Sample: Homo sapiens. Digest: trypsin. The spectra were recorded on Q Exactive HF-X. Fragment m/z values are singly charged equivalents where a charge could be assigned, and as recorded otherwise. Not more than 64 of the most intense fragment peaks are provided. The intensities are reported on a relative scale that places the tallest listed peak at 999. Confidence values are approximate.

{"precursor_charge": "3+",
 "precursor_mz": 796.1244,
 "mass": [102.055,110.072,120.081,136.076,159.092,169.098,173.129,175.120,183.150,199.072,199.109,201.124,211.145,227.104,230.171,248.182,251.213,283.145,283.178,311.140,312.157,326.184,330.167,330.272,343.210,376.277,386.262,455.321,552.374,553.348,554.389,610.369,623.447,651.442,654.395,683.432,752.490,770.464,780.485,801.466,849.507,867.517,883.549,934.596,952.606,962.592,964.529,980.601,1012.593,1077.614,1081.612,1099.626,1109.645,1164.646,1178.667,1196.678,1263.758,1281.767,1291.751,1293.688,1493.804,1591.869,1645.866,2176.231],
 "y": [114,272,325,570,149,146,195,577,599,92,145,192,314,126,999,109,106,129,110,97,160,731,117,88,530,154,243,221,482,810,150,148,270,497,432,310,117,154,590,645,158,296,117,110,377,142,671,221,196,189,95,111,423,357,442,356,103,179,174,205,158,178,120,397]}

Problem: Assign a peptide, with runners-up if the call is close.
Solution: LPPK(tmt)VESLESLYFTPIPAR
Assignment confidence: 99%
Lower-ranked matches: nothing close

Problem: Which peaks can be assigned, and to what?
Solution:
mz,ion
102.055,E immonium
120.081,F immonium
136.076,Y immonium
169.098,int(PA)
173.129,int(SL-28)
175.120,y(1)
183.150,a(2)
199.109,int(TP)
201.124,int(SL)
211.145,b(2)
230.171,tag ion
283.145,int(YF-28)
311.140,int(YF)
312.157,int(ESL-18)
326.184,y(3)-17
330.167,int(ESL)
343.210,y(3)
455.321,int(PK(tmt))
552.374,int(PPK(tmt))
553.348,y(5)
554.389,int(PK(tmt)V)
651.442,int(PPK(tmt)V)
654.395,y(6)
683.432,int(PK(tmt)VE)
770.464,int(PK(tmt)VES)
780.485,int(PPK(tmt)VE)
801.466,y(7)
867.517,int(PPK(tmt)VES)
883.549,int(PK(tmt)VESL)
952.606,a(7)
962.592,b(7)-18
964.529,y(8)
980.601,b(7)
1077.614,y(9)
1164.646,y(10)
1291.751,b(10)-18
1293.688,y(11)
1493.804,y(13)
2176.231,y(17)

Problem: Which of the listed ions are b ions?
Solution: b2 and b7.

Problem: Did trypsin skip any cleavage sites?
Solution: 1 found, after K4.

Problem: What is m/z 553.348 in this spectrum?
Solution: The ion y(5) gives the peak at m/z 553.348; it corresponds to the last 5 residues (PIPAR), charge 1+.